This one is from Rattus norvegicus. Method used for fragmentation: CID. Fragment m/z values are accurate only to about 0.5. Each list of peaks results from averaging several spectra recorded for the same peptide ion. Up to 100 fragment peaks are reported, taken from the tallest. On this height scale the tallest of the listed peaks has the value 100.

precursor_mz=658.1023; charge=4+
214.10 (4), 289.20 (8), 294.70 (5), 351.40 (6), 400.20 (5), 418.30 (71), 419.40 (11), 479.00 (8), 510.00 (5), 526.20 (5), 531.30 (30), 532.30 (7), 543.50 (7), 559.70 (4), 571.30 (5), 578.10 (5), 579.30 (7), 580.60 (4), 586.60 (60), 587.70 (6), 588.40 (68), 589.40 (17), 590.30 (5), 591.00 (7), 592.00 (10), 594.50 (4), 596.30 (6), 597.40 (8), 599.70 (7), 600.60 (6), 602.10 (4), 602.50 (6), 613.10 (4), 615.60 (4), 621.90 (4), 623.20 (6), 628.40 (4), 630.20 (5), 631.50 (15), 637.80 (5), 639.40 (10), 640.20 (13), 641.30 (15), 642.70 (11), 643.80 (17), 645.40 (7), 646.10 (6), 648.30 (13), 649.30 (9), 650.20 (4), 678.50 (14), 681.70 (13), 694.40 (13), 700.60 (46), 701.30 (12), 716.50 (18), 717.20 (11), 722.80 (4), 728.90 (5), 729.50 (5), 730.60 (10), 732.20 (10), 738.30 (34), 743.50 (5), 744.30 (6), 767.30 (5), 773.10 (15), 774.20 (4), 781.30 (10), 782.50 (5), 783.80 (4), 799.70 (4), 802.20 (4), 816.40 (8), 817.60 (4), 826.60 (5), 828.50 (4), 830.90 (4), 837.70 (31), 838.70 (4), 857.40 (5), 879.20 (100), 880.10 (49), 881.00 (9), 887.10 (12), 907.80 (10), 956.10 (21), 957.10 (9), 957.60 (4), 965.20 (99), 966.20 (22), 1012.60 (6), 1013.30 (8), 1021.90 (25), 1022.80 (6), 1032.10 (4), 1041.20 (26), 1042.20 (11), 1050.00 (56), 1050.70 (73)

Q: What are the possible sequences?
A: EKLILPYVELDLHSYDLGIENR
Reliability: 99%

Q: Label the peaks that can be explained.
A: 289.20 (y2); 418.30 (y3); 419.40 (y3 13C); 479.00 (b8^2); 531.30 (y4); 532.30 (y4 13C); 588.40 (y5); 589.40 (y5 13C); 597.40 (b5); 643.80 (b16^3); 678.50 (y17^3); 681.70 (b17^3); 694.40 (b6); 700.60 (b18^3); 701.30 (y6); 716.50 (y12^2); 738.30 (b19^3); 773.10 (y13^2); 781.30 (b20^3); 816.40 (y7); 817.60 (y7 13C); 837.70 (y14^2); 857.40 (b7); 887.10 (y15^2); 907.80 (b15^2); 956.10 (b16-18^2); 965.20 (b16^2); 1021.90 (b17^2); 1041.20 (b18-18^2); 1050.00 (b18^2)

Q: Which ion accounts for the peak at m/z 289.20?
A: Peak m/z 289.20 -> y2: the last 2 residues (NR), charge 1+.

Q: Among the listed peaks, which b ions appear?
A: b5, b6, b7, b8, b15, b16, b17, b18, b19 and b20.

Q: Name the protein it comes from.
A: Isocitrate dehydrogenase [NADP] cytoplasmic (Idh1, P41562), residues 28 to 49.

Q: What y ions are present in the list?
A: y2, y3, y4, y5, y6, y7, y12, y13, y14, y15 and y17.